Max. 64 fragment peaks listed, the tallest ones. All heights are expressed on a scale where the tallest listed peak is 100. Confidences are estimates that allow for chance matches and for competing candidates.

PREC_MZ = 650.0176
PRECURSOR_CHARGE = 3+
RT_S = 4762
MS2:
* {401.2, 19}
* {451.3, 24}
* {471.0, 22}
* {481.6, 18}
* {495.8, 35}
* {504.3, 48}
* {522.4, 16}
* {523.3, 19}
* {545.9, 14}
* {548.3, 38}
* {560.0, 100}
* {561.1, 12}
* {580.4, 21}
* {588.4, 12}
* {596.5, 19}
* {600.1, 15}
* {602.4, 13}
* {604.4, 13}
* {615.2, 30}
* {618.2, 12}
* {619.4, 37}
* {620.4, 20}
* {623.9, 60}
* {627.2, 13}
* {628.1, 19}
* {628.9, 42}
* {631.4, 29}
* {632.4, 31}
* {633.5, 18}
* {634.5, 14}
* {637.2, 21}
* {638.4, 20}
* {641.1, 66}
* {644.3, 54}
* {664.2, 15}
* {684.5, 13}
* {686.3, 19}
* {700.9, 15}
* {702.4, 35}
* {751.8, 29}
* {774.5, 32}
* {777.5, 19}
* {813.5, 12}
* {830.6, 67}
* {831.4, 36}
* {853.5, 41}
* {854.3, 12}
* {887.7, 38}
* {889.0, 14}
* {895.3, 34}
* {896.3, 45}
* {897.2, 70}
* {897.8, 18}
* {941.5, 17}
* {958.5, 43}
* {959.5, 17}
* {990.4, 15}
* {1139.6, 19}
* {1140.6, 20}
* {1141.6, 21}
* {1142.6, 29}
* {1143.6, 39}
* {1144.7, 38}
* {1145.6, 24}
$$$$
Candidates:
  [+304.2071]-QYQEHQQATELLR	99%
Precursor error: +9.0 ppm
Share of listed intensity explained: 35%
Bonds covered: 8 of 12
Protein: A-kinase anchor protein 9 (AKAP9, Q99996)
Order not shown by the fragments: Q1-Y2, Q3-E4, T9-E10
Peak assignments: b6²⁺ 560.0, b7²⁺ 623.9, p-H2O³⁺ 644.3, y8 958.5, b4 853.5, b12²⁺ 887.7, y9²⁺ 548.3, b5²⁺ 495.8, y6 702.4, b10²⁺ 774.5, y5 631.4, y3 401.2, b2 596.5, y8 13C 959.5, y8-NH3 941.5, b5 990.4, b9-H2O²⁺ 700.9, b4 13C 854.3

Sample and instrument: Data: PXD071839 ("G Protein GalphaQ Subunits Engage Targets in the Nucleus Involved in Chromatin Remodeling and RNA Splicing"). The sample was taken from Homo sapiens. The sample: strain: HEK293A; material: cells; extract: streptavidin pulldown of biotinylated proteins; multiplexed conditions: Galphaq(Q209L)-TurboID, Galphaq(wild type)-TurboID, TurboID-CaaX control. The proteins were cleaved with trypsin. Tandem mass spectra were obtained on Orbitrap Fusion by means of CID fragmentation. Fragment masses are of low resolution, good to about 0.5 m/z.